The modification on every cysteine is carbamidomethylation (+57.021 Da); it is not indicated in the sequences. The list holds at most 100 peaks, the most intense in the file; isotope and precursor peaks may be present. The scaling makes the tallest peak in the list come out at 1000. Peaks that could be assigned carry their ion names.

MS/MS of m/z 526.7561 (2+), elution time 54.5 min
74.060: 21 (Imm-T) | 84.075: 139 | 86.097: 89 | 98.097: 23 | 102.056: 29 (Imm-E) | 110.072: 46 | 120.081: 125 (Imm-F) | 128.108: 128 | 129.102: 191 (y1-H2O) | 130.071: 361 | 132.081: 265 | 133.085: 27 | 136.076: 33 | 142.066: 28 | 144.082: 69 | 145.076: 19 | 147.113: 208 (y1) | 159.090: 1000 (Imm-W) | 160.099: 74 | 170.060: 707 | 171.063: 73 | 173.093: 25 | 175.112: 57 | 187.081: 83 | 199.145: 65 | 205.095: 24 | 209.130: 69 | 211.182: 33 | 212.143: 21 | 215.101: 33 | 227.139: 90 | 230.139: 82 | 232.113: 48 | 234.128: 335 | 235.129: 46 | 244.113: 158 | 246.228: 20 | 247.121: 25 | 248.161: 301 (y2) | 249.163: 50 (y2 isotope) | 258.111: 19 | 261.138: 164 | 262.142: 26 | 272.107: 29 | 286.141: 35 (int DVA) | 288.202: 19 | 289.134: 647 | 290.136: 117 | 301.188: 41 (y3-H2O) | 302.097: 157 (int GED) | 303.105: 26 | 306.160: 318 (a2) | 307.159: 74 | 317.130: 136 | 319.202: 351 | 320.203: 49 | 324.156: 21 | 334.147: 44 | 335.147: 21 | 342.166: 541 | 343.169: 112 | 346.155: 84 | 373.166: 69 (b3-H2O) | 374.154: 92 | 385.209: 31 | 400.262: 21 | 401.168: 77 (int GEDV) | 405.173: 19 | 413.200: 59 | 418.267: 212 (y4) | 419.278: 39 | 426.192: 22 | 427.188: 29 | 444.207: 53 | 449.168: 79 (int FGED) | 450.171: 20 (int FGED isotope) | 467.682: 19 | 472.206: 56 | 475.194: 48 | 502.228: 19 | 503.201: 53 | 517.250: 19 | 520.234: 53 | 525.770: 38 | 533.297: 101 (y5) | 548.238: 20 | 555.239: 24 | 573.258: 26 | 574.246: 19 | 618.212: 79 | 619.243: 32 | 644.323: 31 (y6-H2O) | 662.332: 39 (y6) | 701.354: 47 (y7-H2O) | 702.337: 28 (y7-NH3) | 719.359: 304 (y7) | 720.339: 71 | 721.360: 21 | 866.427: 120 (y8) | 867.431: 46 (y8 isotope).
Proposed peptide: WFGEDVATK
Probability correct: 0.99
Modified residues: none | Formula: C49H69N11O15 | Matched intensity: 35% | Bond coverage: 7 of 8 | Species: Streptococcus pneumoniae | Measured neutral mass: 1051.498 Da | Order taken from the database: V6-A7

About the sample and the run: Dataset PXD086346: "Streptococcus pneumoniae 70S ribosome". In terms of species, the sample is from Streptococcus pneumoniae TIGR4. Experimental condition: strain: TIGR4; material: purified 70S ribosome; extract: in-gel trypsin digest, three gel slices. The protease here was trypsin. Instrument used: Q Exactive HF.